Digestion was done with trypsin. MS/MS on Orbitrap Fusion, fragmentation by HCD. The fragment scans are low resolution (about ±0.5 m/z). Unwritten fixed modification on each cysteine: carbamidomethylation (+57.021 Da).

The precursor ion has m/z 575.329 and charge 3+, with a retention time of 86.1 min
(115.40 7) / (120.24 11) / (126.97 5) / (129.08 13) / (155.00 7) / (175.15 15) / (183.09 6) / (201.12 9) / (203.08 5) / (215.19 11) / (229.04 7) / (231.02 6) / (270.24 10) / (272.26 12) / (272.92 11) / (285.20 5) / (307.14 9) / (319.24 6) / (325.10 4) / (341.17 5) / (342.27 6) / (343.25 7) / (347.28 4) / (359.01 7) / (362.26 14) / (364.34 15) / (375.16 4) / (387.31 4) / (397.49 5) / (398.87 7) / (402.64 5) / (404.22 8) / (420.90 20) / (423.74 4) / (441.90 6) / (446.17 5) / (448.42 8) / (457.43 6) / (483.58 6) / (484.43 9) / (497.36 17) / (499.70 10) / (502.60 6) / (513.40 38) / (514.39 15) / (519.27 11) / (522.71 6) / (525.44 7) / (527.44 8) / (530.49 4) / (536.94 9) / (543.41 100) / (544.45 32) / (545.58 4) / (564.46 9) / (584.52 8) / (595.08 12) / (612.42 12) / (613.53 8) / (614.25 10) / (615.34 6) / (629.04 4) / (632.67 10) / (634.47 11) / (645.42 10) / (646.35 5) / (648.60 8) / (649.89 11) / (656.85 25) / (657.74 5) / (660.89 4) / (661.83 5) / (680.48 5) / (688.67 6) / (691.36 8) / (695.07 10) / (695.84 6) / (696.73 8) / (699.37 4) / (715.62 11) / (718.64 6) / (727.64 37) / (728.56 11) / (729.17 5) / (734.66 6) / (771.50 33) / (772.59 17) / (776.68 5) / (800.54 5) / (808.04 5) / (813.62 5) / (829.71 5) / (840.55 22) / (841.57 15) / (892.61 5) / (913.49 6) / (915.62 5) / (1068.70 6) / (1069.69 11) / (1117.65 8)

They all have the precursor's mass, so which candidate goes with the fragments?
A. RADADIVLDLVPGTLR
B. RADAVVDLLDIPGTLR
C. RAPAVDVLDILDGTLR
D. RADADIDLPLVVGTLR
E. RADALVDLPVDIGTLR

B
Match counts for b and y ions: 7 for A, 18 for B, 6 for C, 8 for D and 8 for E.

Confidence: near certain
Peak annotations:
y(5): 543.41
b(5): 513.40
b(7): 727.64
y(7): 771.50
y(5) 13C: 544.45
b(8): 840.55
b(8)²⁺: 420.90
y(7) 13C: 772.59
b(8) 13C: 841.57
y(1): 175.15
b(5) 13C: 514.39
b(7)²⁺: 364.34
y(5)²⁺: 272.26
b(6): 612.42
b(7) 13C: 728.56
y(9)²⁺: 499.70
y(2)-H2O: 270.24
y(5)-H2O: 525.44
b(3): 343.25
b(10): 1068.70